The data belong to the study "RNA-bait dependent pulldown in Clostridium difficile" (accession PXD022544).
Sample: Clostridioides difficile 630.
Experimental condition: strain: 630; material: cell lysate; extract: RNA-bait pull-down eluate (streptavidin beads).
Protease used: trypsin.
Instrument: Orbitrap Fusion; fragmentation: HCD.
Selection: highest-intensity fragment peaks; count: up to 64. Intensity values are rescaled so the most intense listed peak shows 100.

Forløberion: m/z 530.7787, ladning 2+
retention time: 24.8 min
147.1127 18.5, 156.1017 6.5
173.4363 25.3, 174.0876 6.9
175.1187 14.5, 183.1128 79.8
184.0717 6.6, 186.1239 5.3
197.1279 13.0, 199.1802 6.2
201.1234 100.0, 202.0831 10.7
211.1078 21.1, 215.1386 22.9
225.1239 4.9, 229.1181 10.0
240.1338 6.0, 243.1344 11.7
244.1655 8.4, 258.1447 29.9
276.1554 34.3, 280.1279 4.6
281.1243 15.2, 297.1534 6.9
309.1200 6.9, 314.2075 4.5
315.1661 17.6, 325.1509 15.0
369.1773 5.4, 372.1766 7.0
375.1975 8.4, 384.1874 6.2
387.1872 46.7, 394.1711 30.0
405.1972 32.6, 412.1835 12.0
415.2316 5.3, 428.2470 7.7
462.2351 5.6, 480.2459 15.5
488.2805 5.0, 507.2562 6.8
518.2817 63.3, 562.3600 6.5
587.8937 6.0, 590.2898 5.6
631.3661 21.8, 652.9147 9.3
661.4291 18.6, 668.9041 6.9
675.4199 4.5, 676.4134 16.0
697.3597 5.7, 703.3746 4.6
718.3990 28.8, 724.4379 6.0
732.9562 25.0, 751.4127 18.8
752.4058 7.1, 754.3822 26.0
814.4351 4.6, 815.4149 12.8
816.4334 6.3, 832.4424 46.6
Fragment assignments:
mz,ion
147.1127,y1
174.0876,internal-NS-CO
184.0717,internal-NS-H2O
201.1234,a2
202.0831,internal-NS
211.1078,b2-H2O
215.1386,internal-LE-CO
225.1239,internal-LE-H2O
229.1181,b2
243.1344,internal-LE
258.1447,y2-H2O
276.1554,y2
314.2075,internal-SLL
315.1661,a3
325.1509,b3-H2O
372.1766,internal-LEE
387.1872,y3-H2O
405.1972,y3
412.1835,b4-H2O
428.2470,internal-NSLL
518.2817,y4
631.3661,y5
718.3990,y6
814.4351,y7-H2O
815.4149,y7-NH3
832.4424,y7
Best candidate: EVNSLLEEK
Confidence: 99%
Mods: none
Precursor error: -1.8 ppm
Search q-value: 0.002
Species: Clostridioides difficile
Residues the ladder does not order: E1-V2